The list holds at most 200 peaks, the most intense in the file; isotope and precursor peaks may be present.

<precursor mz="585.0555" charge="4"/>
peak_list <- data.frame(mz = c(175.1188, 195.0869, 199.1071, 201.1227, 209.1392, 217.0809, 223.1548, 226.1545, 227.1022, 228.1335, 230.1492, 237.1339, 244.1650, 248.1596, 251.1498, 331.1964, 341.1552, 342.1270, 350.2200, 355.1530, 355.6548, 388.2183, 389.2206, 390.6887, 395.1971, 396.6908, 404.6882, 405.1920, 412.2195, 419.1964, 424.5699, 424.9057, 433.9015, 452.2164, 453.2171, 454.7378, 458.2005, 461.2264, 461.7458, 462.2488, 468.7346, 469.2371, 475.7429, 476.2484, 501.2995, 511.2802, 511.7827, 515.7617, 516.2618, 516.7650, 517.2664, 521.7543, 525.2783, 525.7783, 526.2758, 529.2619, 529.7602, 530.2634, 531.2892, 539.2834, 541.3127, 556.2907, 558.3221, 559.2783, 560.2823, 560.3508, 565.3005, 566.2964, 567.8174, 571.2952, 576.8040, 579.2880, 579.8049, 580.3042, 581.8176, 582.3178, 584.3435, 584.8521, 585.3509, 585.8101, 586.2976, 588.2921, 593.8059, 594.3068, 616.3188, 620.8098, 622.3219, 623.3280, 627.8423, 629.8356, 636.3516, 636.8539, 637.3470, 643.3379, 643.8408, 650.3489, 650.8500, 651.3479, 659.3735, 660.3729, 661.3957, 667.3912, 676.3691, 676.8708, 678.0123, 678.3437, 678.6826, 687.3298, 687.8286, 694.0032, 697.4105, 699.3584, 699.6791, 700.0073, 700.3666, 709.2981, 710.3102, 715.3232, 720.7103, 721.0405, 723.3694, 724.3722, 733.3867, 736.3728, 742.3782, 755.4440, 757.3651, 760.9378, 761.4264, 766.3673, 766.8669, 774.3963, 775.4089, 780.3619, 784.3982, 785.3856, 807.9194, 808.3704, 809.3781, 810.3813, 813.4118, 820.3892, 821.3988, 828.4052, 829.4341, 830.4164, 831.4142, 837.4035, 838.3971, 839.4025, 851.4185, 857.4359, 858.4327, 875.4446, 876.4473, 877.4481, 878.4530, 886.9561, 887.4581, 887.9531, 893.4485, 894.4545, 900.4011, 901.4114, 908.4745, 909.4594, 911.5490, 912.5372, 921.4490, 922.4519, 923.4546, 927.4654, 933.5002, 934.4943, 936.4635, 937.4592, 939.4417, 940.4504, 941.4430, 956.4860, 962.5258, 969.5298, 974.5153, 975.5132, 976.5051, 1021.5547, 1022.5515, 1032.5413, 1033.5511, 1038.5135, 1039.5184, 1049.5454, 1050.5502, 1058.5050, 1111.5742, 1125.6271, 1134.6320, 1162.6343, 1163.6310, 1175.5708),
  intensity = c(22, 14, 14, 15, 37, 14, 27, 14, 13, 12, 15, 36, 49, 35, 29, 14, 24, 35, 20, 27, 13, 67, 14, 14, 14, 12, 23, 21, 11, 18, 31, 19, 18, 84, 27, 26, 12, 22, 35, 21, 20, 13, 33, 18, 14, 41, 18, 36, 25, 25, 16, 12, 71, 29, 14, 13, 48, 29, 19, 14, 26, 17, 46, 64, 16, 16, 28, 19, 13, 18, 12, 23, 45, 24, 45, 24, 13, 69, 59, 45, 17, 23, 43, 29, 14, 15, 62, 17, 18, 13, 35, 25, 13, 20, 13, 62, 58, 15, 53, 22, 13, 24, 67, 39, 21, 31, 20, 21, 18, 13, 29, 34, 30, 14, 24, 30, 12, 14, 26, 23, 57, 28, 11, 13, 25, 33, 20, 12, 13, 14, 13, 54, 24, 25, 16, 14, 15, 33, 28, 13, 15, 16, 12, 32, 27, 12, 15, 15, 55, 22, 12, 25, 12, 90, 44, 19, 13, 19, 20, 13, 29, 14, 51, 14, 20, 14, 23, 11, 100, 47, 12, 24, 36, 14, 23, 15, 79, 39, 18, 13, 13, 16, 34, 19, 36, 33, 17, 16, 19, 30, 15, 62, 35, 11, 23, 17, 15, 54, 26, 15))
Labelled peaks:
* 875.4446 = y9-64
* 452.2164 = y4
* 939.4417 = y9
* 525.2783 = b9(2+)
* 388.2183 = b10(3+)
* 650.3489 = b11(2+)
* 622.3219 = y6
* 1049.5454 = b9
* 650.8500 = b11(2+) M+1
* 723.3694 = y7
* 838.3971 = y8
* 774.3963 = y8-64
* 1162.6343 = b10
* 659.3735 = y7-64
* 558.3221 = y6-64
* 581.8176 = b10(2+)
* 876.4473 = y9-64 M+1
* 940.4504 = y9 M+1
* 1050.5502 = b9 M+1
* 248.1596 = y2
* 974.5153 = y10-64
* 475.7429 = b8(2+)
* 1021.5547 = a9
* 1038.5135 = y10
* 525.7783 = b9(2+) M+1
* 565.3005 = y5
* 724.3722 = y7 M+1
* 453.2171 = y4 M+1
* 1163.6310 = b10 M+1
* 582.3178 = b10(2+) M+1
* 579.2880 = y11-18(2+)
* 1111.5742 = y11-64
* 588.2921 = y11(2+)
* 839.4025 = y8 M+1
* 660.3729 = y7-64 M+1
* 887.4581 = b16(2+) M+1
* 350.2200 = HVL internal
* 886.9561 = b16(2+)
* 975.5132 = y10-64 M+1
* 877.4481 = y9-64 M+2
* 476.2484 = b8(2+) M+1
* 433.9015 = b11(3+)
* 419.1964 = IGM(+15.99)T internal
* 623.3280 = y6 M+1
* 1022.5515 = a9 M+1
* 556.2907 = y11-64(2+)
* 820.3892 = y8-18
* 1175.5708 = y11
* 813.4118 = b7
* 230.1492 = y2-18
* 807.9194 = b14(2+)
* 1039.5184 = y10 M+1
* 651.3479 = b11(2+) M+2
* 1134.6320 = a10
* 395.1971 = y3
* 501.2995 = y5-64
* 526.2758 = b9(2+) M+2
* 331.1964 = y3-64
* 878.4530 = y9-64 M+3
* 887.9531 = b16(2+) M+2
* 458.2005 = ADRD internal
* 228.1335 = GIG internal
* 821.3988 = y8-18 M+1
Top candidate: IKADRDNHVLHVTDTGIGM(+15.99)TK - confident, 99%
Mods: oxidation on M19
Precursor mass error: +0.9 ppm
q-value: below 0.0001
Source protein: HSP90B (MEDL_30204, A0A8S3S5L7)
Neutral mass: 2336.193 Da

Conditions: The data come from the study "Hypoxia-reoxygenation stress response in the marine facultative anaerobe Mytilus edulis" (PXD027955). Sampled organism(s): Mytilus edulis. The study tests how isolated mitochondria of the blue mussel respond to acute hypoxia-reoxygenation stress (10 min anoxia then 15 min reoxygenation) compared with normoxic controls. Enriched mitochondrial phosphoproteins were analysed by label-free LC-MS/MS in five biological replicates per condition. Conditions of this sample: material: digestive gland mitochondria; extract: phosphoprotein enrichment; treatment: hypoxia-reoxygenation (10 min anoxia, 15 min reoxygenation). The peptides result from digestion with trypsin. The spectra were recorded on Q Exactive.